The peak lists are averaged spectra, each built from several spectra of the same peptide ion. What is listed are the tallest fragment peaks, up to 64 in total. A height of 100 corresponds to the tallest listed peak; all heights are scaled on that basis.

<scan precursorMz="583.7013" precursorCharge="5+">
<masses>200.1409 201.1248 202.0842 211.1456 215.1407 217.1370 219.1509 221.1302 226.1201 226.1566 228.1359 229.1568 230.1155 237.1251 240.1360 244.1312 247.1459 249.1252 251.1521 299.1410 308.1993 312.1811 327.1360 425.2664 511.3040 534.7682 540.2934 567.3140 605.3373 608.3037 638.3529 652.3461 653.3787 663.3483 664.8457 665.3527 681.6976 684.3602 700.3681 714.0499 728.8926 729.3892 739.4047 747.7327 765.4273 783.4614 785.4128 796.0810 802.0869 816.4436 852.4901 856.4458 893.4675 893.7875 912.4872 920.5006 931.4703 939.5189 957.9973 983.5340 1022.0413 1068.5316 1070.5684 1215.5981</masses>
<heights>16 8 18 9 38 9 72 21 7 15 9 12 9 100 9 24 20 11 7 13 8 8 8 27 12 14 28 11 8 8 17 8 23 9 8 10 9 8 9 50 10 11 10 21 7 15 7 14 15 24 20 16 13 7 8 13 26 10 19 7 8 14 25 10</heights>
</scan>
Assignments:
- y2 +HR, 312.1811
- y3 +L, 425.2664
- y4 +D, 540.2934
- y5 +L, 653.3787
- y6 +Y, 816.4436
- y7 +D, 931.4703
- y8 +H, 1068.5316
- y8^2, 534.7682
- y9 +F, 1215.5981
- y9^2, 608.3037
- y10^2 +L, 664.8457
- y11^2 +K, 728.8926
- y14^2 +ESI, 893.4675
- y15^2 +E, 957.9973
- y16^2 +K, 1022.0413
- y16^3, 681.6976
- y17^2 +P, 1070.5684
- y17^3, 714.0499
- y18^3 +T, 747.7327
- y19^3 +Y, 802.0869
- y20^3 +Y, 856.4458
- b2 +VF, 247.1459
- a2, 219.1509
- precursor^4, 729.3892
- int. SI, 201.1248
- int. FT-CO, 221.1302
- int. PK, 226.1566
- int. FT, 249.1252
- int. LH, 251.1521
- int. YY-CO, 299.1410
- int. YY, 327.1360
- int. PKEESI, 684.3602
- y10^2+i, 665.3527
Proposed peptide: VFTYYTPKEESIKLFHDYLDLHR
How sure: 99%
Molecular formula: C138H200N32O38
Matched intensity: 56%
Cleavages seen: 18 of 22
Source protein: Glycerol-3-phosphate acyltransferase (plsB, P0A7A7)
Location: 91-113

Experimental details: Sample species: Escherichia coli. Fragmented by HCD.